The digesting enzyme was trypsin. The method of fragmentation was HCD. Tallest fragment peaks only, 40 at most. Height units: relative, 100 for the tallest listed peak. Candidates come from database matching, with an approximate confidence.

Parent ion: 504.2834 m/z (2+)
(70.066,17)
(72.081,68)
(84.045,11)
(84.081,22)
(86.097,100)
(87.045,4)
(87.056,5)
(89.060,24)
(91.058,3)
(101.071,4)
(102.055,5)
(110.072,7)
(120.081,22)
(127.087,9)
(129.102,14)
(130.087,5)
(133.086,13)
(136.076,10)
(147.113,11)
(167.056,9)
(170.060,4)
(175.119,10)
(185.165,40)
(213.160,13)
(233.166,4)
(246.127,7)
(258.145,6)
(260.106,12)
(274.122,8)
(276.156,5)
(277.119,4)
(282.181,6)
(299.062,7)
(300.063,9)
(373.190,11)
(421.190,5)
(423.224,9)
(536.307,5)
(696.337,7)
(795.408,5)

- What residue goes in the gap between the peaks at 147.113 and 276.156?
  The difference is 129.043, which corresponds to glutamate (E), residue mass 129.043.

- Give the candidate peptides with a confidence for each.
  VLVC(cam)LFEK (confidence 0.99)

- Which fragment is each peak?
  86.097 imm L/I, 72.081 imm V, 185.165 a2+, 120.081 imm F, 84.081 imm K-NH3, 129.102 y1-H2O+, 213.160 b2+, 260.106 int. VC(cam), 373.190 int. LVC(cam), 147.113 y1+, 84.045 imm E-H2O, 423.224 y3+, 274.122 int. C(cam)L, 246.127 int. C(cam)L-CO, 696.337 y5+, 258.145 y2-H2O+, 102.055 imm E, 421.190 int. C(cam)LF, 795.408 y6+, 536.307 y4+, 130.087 y1-NH3+, 276.156 y2+, 277.119 int. FE